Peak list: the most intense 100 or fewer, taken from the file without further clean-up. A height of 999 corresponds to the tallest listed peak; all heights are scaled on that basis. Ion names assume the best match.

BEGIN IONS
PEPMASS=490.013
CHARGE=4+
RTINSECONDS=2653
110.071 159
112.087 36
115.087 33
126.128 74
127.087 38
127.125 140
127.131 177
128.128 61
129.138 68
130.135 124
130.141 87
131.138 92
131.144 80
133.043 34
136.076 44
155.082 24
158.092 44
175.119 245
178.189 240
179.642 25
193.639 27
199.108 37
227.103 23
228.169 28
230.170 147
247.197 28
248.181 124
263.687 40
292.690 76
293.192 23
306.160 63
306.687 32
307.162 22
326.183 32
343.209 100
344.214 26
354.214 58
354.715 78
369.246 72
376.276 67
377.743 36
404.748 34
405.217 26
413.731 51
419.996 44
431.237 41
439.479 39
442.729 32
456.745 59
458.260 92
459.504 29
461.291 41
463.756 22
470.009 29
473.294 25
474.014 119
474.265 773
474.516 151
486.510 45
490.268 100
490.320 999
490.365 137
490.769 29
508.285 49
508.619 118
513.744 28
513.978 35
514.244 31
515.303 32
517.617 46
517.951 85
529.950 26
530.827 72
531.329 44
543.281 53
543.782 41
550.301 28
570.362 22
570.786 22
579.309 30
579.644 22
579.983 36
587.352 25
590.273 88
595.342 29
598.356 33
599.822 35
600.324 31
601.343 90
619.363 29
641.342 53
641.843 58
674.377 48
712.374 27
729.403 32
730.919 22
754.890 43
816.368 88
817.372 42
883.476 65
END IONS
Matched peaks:
175.119	y1
343.209	y3
590.273	y5
816.368	y7
543.281	y9^2+
599.822	y10^2+
193.639	b1^2+
306.687	b3^2+
158.092	y1-NH3
326.183	y3-NH3
595.342	b3-NH3
474.014	precursor-CH4SO^4+
112.087	Imm-R-NH3
133.043	Imm-C(cam)
230.170	cleaved tag
126.128	tag reporter
127.125	tag reporter
127.131	tag reporter
128.128	tag reporter
129.138	tag reporter
130.135	tag reporter
130.141	tag reporter
131.138	tag reporter
131.144	tag reporter
344.214	y3 iso1
543.782	y9^2+ iso1
600.324	y10^2+ iso1
817.372	y7 iso1
Proposed peptide: (+229.16)-RPEM(+15.99)LLRPESC(+57.02)PAR
Confidence: 90%
PTMs: a TMT 6/10/11-plex tag on the N-terminus, oxidation on M4 and carbamidomethylation on C11
Chemical formula: C79[13C]4H142N25[15N]O24S2
Share of listed intensity explained: 29%
Bond coverage: 8 of 13
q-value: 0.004
Protein: Agrin (AGRN, O00468)
Residues: 339-352
Species: Homo sapiens
Precursor neutral mass: 1956.023 Da
Stretches of unproven order: P2-E3, L6-R7, P8-E9, S10-C11, P12-A13

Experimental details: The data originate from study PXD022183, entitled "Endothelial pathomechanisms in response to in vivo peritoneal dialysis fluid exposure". Organism: Homo sapiens. For digestion, trypsin was used. Acquired on Q Exactive with HCD.